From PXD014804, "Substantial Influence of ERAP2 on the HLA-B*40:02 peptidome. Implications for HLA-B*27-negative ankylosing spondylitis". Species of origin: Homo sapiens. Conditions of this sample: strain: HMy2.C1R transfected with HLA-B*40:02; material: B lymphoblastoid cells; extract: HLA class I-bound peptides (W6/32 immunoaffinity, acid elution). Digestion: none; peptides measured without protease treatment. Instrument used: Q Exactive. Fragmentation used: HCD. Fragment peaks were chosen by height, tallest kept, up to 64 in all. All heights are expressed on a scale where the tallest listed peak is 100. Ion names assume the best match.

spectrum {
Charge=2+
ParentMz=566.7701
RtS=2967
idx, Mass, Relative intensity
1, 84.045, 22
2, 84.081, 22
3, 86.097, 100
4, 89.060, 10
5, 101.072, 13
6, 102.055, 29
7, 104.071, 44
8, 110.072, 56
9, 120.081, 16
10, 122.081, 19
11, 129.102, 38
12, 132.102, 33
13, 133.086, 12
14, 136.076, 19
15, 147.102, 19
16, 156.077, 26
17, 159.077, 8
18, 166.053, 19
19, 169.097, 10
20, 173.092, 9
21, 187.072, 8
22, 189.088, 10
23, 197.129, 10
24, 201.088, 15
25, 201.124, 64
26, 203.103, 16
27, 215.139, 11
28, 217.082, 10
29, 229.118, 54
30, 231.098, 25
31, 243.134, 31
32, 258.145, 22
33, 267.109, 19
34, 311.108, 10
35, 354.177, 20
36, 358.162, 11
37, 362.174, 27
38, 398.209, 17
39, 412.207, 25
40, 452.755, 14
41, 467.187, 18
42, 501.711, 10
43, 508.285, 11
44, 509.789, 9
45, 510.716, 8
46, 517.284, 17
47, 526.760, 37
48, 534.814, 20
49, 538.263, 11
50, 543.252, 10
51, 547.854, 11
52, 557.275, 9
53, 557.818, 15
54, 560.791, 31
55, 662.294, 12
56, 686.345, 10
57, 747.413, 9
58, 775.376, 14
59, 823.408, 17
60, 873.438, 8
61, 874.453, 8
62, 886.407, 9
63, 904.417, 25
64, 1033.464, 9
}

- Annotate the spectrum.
  y1 +M[Oxidation] = 166.053, y3 +PV = 362.174, y5 +YH = 662.294, y6 +I = 775.376, y7 +E = 904.417, y8 +E = 1033.464, b2 +VE = 229.118, b3 +E = 358.162, y7-H2O = 886.407, a2 = 201.124, internal-EIYH = 543.252, immonium E-H2O = 84.045, immonium L/I = 86.097, immonium E = 102.055, immonium H = 110.072, immonium Y = 136.076

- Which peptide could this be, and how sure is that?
  VEEIYHPVM[Oxidation]
Assignment confidence: very strong

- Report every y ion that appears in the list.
  y1, y3, y5, y6, y7 and y8.

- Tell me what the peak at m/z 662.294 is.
  The ion at m/z 662.294 is y5, corresponding to the last 5 residues (YHPVM), charge 1+.

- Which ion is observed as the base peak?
  At m/z 86.097 the ion is immonium L/I, which denotes the immonium ion of leucine or isoleucine.

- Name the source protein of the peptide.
  E2F-associated phosphoprotein (EAPP, Q56P03), residues 250 to 258.